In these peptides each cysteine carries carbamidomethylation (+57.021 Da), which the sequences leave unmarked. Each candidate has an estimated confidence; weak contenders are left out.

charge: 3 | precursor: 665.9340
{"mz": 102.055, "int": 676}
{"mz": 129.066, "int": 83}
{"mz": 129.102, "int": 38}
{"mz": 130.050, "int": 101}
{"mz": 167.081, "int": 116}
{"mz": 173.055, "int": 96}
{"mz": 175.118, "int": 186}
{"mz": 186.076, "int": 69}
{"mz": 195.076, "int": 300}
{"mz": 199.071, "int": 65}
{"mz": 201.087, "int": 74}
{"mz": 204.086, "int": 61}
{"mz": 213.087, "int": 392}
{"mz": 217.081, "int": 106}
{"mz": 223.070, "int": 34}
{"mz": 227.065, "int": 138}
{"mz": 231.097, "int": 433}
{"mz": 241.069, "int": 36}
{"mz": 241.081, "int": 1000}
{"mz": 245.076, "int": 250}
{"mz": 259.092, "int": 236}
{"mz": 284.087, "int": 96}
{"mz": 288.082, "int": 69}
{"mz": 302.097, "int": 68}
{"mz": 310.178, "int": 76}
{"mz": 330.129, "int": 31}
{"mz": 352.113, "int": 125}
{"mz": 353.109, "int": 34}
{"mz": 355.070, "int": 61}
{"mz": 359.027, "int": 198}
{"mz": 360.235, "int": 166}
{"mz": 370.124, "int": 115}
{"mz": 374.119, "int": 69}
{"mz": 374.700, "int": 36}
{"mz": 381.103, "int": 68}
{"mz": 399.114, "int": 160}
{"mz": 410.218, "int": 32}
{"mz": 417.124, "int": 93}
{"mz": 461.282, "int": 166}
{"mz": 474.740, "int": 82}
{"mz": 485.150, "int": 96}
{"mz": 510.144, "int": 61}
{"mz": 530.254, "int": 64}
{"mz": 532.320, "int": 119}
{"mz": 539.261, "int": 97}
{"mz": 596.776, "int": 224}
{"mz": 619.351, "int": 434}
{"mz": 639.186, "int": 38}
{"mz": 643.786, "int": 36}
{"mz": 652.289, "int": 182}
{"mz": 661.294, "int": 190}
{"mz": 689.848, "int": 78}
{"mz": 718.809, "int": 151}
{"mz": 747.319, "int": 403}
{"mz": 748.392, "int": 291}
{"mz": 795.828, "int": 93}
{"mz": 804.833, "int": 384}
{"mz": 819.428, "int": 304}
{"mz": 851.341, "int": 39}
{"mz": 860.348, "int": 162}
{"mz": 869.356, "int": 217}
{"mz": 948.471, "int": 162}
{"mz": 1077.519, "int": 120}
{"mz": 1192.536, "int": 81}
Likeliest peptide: EEEDGDEDEEAESATGKR (99%)
PTMs: none | Theoretical neutral mass: 1994.7825 Da | Precursor error: -1.2 ppm | Taxon: Homo sapiens | Neutral mass: 1994.780 Da | Order not fixed by the main ion series: G16-K17
Labelled peaks:
102.06	a1
173.06	int. DG
175.12	y1
199.07	int. ES-H2O
201.09	int. EA
217.08	int. ES
227.07	int. ED-H2O
231.10	a2
241.08	b2-H2O
245.08	int. ED
259.09	b2
284.09	int. EDG-H2O
288.08	int. DGD
302.10	int. EDG
310.18	y6++
330.13	int. EEA
360.24	y3
370.12	b3-H2O
374.12	int. EED
374.70	y7++
410.22	y8++
417.12	int. EDGD
461.28	y4
474.74	y9++
485.15	b4-H2O
530.25	y10-H2O++
532.32	y5
539.26	y10++
596.78	y11++
619.35	y6
652.29	y12-H2O++
661.29	y12++
718.81	y13++
747.32	y14++
748.39	y7
795.83	y15-H2O++
804.83	y15++
819.43	y8
860.35	y16-H2O++
869.36	y16++
948.47	y9
1077.52	y10
1192.54	y11

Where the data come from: The sample comes from Homo sapiens. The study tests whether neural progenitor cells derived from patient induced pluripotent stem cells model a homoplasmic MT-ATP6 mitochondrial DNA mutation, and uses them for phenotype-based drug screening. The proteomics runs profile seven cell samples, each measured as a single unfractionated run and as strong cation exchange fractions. Fragmentation method: HCD.